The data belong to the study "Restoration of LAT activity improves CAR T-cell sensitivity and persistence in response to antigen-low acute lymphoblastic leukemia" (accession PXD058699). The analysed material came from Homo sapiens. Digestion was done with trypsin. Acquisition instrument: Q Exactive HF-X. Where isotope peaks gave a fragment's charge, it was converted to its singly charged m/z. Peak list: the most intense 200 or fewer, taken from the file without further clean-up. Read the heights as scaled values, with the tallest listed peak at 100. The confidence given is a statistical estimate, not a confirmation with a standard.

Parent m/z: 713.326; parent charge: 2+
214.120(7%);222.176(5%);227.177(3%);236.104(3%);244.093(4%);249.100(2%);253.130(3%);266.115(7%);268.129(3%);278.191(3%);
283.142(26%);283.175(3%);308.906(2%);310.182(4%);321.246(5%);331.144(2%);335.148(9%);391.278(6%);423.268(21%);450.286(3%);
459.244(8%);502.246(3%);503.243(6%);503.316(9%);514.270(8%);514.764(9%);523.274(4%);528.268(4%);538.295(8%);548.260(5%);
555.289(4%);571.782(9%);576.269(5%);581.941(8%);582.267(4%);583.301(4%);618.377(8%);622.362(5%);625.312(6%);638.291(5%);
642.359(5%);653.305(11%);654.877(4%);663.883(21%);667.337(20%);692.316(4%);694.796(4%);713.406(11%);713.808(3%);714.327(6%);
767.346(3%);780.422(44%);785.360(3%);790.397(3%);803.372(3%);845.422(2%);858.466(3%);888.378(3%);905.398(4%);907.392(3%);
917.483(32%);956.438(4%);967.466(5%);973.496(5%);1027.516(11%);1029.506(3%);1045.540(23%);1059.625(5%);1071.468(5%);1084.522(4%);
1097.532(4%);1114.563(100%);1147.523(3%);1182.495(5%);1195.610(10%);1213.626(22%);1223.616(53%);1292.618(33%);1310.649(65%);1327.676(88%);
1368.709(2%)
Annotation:
214.120 → b2
283.142 → b3-98
310.182 → y2
423.268 → y3
459.244 → y7(2+)
514.270 → y8-18(2+)
514.764 → y8-17(2+)
523.274 → y8(2+)
538.295 → y4
548.260 → b5-98
667.337 → y5
780.422 → y6
917.483 → y7
1045.540 → y8
1114.563 → y9-98
1213.626 → y10-98
Peptide: NVS[Phospho]QHLEDLER[Label:13C(6)] [confident]
PTMs: phosphorylation on S3 and a heavy SILAC label on R11
Molecular formula: C49[13C]6H91N18O24P
Monoisotopic mass: 1424.6393 Da
Share of listed intensity explained: 39%
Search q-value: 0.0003
Organism: Homo sapiens
Measured neutral mass: 1424.637 Da